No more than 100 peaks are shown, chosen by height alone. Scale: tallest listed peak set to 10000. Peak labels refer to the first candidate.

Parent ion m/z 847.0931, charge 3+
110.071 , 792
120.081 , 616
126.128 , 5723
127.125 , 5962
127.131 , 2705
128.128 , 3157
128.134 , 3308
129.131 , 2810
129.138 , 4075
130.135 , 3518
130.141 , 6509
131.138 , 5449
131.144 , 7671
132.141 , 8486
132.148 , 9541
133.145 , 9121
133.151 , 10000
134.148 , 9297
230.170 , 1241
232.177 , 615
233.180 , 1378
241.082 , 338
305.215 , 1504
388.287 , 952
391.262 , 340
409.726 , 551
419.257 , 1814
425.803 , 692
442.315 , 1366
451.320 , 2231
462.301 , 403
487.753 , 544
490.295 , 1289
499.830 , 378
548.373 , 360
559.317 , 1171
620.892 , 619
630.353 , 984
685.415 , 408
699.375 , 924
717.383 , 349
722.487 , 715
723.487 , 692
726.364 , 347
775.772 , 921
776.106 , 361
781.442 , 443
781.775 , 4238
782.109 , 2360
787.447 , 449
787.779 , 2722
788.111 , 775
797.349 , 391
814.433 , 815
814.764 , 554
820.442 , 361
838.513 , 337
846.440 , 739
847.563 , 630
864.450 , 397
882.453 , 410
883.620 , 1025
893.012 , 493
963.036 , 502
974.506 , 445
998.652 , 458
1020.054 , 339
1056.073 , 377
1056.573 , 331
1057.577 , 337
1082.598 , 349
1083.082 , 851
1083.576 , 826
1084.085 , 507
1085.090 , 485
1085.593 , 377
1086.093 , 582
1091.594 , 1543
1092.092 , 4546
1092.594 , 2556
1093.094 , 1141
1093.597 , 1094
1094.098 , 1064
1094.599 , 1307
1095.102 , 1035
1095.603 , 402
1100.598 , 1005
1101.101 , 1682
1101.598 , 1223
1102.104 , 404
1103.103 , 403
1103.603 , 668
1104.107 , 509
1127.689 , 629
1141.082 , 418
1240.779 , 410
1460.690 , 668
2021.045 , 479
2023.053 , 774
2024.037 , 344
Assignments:
120.081,immonium F
126.128,tag reporter
127.125,tag reporter
127.131,tag reporter
128.128,tag reporter
128.134,tag reporter
129.131,tag reporter
129.138,tag reporter
130.135,tag reporter
130.141,tag reporter
131.138,tag reporter
131.144,tag reporter
132.141,tag reporter
132.148,tag reporter
133.145,tag reporter
133.151,tag reporter
134.148,tag reporter
305.215,tag ion
391.262,a1
419.257,b1
442.315,y2++
451.320,y1
462.301,a2
490.295,b2
499.830,y3++
559.317,b3-H3PO4
620.892,y5++
630.353,b4-H3PO4
685.415,y6++
797.349,b5-H3PO4
814.433,precursor-H3PO4+++
814.764,precursor-H3PO4+++ isotope
883.620,y2
893.012,y10-H3PO4++
998.652,y3
1127.689,y4
1240.779,y5
2023.053,y12-H3PO4
Peptide: (+304.21)-NAS(+79.97)AS(+79.97)FQELEDK(+304.21)K(+304.21) - 99%
PTMs: a TMTpro tag on the N-terminus, phosphorylation on S3, phosphorylation on S5, a TMTpro tag on K12 and a TMTpro tag on K13
Molecular formula: C86[13C]21H176N20[15N]6O39P2
Calculated monoisotopic mass: 2538.2590 Da
Explained intensity: 68%
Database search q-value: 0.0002
Protein: DnaJ homolog subfamily C member 2 (DNAJC2, Q99543)
Species: Homo sapiens
Precursor neutral mass: 2538.257 Da
Order taken from the database: S3-Q7

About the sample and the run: The sample under study is from Homo sapiens. Experimental condition: strain: HEC-50B; material: cells; time: 12 days culture; extract: phosphopeptides (Fe-NTA enrichment); mixed conditions: wild type and MAPK14 knockout, 2D monolayer and 3D spheroid; fraction: 1. The proteins had been digested by trypsin. Mass spectrometer Orbitrap Exploris 480, fragmentation HCD.